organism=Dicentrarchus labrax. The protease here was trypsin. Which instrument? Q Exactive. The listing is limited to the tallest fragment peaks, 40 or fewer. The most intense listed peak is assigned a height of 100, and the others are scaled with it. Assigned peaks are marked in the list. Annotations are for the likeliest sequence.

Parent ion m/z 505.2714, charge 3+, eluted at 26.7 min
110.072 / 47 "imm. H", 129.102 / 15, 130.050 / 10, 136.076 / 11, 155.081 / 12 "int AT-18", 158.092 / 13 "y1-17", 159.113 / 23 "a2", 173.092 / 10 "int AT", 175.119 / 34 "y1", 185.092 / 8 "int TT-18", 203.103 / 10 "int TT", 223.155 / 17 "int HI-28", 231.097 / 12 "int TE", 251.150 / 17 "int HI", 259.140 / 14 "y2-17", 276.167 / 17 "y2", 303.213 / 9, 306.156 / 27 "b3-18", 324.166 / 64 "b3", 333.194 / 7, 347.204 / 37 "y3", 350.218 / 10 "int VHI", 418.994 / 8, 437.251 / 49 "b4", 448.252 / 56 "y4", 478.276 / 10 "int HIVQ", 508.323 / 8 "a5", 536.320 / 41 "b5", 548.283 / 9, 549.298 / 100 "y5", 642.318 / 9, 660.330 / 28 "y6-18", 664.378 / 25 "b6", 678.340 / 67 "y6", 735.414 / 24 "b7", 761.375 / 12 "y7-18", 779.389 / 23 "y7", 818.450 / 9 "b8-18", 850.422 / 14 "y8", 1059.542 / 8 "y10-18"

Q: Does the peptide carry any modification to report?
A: None.

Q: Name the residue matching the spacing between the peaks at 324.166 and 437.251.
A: Gap 113.085: leucine or isoleucine (L/I), residue mass 113.084.

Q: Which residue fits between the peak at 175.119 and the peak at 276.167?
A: Gap: 101.048 | Match: threonine (T) | Residue mass: 101.048

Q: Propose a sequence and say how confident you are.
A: SVHIVQATETTATR
Confidence in the match: confident
Lower-ranked matches: -

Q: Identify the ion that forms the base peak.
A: m/z 549.298 represents y5, namely the last 5 residues (TTATR), charge 1+.

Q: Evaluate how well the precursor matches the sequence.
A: Error +1.8 ppm vs. calculated m/z 505.2705.

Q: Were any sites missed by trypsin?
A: The peptide contains none.

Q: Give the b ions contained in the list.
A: b3, b4, b5, b6 and b7.